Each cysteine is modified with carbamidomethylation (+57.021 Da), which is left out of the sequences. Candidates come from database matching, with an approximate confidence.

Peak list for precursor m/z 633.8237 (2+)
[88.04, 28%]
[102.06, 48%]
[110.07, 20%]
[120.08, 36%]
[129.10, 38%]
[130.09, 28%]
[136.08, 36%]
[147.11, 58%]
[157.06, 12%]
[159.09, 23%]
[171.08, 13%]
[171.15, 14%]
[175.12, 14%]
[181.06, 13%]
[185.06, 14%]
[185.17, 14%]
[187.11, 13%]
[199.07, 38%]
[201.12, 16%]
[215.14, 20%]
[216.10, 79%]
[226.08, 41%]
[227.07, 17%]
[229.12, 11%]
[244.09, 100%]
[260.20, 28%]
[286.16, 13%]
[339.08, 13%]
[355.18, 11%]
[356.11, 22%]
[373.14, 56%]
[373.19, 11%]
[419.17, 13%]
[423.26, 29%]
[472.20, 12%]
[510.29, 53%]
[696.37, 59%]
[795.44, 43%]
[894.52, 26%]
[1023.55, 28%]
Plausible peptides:
* NEEVVWSYLK - high
PTMs: none | Chemical formula: C59H87N13O18 | Monoisotopic mass: 1265.6292 Da | Precursor error: +2.9 ppm | Explained intensity: 76% | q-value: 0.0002 | Organism: Caenorhabditis elegans
Fragment assignments:
147.11	y1 +K
260.20	y2 +L
423.26	y3 +Y
510.29	y4 +S
696.37	y5 +W
795.44	y6 +V
894.52	y7 +V
1023.55	y8 +E
244.09	b2 +NE
373.14	b3 +E
472.20	b4 +V
129.10	y1-H2O
130.09	y1-NH3
226.08	b2-H2O
227.07	b2-NH3
356.11	b3-NH3
216.10	a2
201.12	int(EV-CO)
229.12	int(EV)
286.16	int(VW)
355.18	int(VWS-H2O)
373.19	int(VWS)
102.06	imm(E)
136.08	imm(Y)
159.09	imm(W)

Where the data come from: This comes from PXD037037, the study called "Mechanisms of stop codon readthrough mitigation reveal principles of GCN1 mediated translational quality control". The study covers Caenorhabditis elegans and Homo sapiens. The peptides come from proteins digested with trypsin. The instrument was Q Exactive HF, and the fragmentation method was HCD.